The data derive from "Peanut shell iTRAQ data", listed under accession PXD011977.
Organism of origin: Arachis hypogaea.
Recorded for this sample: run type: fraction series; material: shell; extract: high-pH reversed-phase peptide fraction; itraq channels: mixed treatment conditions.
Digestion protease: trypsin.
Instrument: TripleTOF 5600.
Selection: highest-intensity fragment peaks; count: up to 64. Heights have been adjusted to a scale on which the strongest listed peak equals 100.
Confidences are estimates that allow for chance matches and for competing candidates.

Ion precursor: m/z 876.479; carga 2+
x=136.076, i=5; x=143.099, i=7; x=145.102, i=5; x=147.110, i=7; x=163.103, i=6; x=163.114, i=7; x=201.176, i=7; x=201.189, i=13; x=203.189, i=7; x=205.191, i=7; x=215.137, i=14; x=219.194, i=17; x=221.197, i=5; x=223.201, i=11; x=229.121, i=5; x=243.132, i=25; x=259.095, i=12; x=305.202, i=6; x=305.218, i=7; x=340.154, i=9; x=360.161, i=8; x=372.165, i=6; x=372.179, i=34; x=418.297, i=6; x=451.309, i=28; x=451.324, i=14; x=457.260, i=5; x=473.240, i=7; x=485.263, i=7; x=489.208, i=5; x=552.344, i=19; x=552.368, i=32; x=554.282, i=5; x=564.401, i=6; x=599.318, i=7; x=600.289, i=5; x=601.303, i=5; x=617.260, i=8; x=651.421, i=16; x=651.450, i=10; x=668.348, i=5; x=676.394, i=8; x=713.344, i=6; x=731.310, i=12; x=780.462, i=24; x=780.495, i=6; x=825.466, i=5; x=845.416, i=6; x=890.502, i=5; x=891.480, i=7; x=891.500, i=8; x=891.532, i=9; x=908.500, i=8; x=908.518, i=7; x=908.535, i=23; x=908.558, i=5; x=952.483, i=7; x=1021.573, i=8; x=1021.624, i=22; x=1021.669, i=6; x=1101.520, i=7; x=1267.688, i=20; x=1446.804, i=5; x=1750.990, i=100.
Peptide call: LEEIDMLQEVTK[iTRAQ8plex], probability 99%
Modified residues: an iTRAQ 8-plex tag on K12 | Monoisotopic mass: 1750.9330 Da | Protein: NADH dehydrogenase [ubiquinone] flavoprotein 1, mitochondrial (DS421_19g659390, A0A6B9VDM5) | Residues: 426-437 | Residues the ladder does not order: L1-E2, Q8-E9
Peak assignments:
| m/z | ion |
|---|---|
| 451.324 | y1 |
| 552.368 | y2 |
| 908.535 | y5 |
| 1021.624 | y6 |
| 1267.688 | y8 |
| 243.132 | b2 |
| 372.179 | b3 |
| 485.263 | b4 |
| 600.289 | b5 |
| 1101.520 | b9 |
| 891.500 | y5-NH3 |
| 215.137 | a2 |
| 360.161 | internal IDM |